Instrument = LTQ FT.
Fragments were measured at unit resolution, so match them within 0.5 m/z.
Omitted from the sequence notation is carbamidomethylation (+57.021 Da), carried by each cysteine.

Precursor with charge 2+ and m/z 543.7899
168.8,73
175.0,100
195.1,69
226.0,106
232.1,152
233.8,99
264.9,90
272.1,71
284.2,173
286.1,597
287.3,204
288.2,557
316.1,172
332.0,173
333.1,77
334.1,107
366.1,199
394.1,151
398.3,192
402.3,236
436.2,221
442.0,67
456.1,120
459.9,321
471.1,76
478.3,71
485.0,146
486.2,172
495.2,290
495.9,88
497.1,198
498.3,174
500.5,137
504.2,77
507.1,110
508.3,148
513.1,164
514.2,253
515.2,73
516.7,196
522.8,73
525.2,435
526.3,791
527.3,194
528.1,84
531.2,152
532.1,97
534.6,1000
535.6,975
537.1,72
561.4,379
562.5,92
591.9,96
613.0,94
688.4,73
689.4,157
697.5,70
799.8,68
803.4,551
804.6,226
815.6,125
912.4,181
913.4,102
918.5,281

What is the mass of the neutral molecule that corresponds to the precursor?
Neutral mass: 1085.565 Da; formula: (m/z − 1.00728) × 2.

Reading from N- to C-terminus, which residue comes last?
It is arginine (R).

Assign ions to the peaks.
y1+	175.0
y2+	288.2
y4+	561.4
y5+	689.4
y6+	803.4
y6++	402.3
y7+	918.5
y7++	459.9
b3+	284.2
b4+	398.3
b5+	526.3
b8+	912.4
b5-H2O+	508.3
precursor-H2O++	534.6
b5+ isotope	527.3
y4+ isotope	562.5
y6+ isotope	804.6
b8+ isotope	913.4

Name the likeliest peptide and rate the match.
PADNKCLLR (0.99)

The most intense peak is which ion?
The ion precursor-H2O++ gives the peak at m/z 534.6; it corresponds to the whole peptide after loss of water.